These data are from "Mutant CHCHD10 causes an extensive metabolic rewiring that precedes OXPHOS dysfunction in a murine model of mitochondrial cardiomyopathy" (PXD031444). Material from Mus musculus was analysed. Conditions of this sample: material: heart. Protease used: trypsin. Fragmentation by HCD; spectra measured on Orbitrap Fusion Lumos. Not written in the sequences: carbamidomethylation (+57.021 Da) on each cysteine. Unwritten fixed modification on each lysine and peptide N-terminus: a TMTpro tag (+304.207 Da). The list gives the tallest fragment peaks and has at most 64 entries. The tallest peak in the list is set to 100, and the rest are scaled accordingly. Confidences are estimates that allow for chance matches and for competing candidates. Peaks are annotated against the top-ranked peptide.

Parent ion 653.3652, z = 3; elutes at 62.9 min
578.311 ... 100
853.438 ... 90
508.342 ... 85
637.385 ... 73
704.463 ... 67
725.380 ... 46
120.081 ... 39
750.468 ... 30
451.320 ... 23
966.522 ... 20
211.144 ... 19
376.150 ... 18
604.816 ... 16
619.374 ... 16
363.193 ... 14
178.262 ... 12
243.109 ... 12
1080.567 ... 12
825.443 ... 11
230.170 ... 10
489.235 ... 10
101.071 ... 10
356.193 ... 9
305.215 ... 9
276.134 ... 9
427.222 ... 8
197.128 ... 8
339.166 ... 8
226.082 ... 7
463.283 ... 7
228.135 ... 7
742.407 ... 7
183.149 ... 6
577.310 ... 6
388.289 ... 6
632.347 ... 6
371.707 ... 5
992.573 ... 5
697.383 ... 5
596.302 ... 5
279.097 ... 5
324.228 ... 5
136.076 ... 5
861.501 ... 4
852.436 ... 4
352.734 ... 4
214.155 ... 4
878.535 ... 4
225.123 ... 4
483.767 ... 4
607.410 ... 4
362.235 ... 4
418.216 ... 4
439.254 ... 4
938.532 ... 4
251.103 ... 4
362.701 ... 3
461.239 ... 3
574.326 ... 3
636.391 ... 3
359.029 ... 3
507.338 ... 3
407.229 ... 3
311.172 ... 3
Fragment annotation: 451.320 y1 +K, 508.342 y2 +G, 637.385 y3 +E, 750.468 y4 +L, 878.535 y5 +Q, 992.573 y6 +N, 362.235 b1 +G, 463.283 b2 +T, 578.311 b3 +D, 725.380 b4 +F, 853.438 b5 +Q, 966.522 b6 +L, 1080.567 b7 +N, 619.374 y3-H2O, 861.501 y5-NH3, 697.383 a4, 825.443 a5, 938.532 a6, 228.135 internal LN, 243.109 internal NQ, 276.134 internal FQ, 356.193 internal QLN, 101.071 Q immonium, 120.081 F immonium, 305.215 cleaved tag
Best match: GTDFQLNQLEGK
Confidence in the match: 99%
Chemical formula: C74[13C]14H142N18[15N]4O27
Precursor error: -1.4 ppm
Matched intensity: 67%
Cleavages seen: 11 of 11
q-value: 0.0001